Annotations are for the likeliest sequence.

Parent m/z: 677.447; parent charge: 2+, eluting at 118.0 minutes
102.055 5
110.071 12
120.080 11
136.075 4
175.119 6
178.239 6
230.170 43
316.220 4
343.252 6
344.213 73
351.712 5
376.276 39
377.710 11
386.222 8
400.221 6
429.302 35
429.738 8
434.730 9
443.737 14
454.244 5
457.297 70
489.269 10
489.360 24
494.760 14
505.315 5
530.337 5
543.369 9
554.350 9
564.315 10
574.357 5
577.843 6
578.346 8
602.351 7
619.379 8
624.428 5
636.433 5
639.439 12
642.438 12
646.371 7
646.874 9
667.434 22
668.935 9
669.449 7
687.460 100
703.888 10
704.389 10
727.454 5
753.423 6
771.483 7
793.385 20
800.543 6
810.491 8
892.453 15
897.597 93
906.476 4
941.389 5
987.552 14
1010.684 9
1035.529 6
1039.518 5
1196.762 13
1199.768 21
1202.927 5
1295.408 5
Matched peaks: 687.460 is y4, 897.597 is y6, 344.213 is b1, 457.297 is b2, 230.170 is intact tag, 376.276 is y1, 429.302 is a2, 489.360 is y2, 667.434 is b4, 639.439 is a4, 668.935 is precursor-NH3^2, 554.350 is b3, 1010.684 is y7, 669.449 is y4-H2O, 800.543 is y5, 316.220 is a1
First choice: (tmt)-NIPIPTLK(tmt) - 0.98
Modifications: a TMT 6/10/11-plex tag on the N-terminus and a TMT 6/10/11-plex tag on K8
Formula: C58[13C]8H114N12[15N]2O15
Calculated mass: 1352.8797 Da
Matched intensity: 58%
Bond coverage: 6 of 7
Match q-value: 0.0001
Neutral mass: 1352.879 Da

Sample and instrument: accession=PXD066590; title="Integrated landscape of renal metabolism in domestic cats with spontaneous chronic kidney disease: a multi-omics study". The sample under study is from Felis catus. Conditions of this sample: material: kidney medulla. Enzyme: trypsin. Run on Orbitrap Fusion Lumos.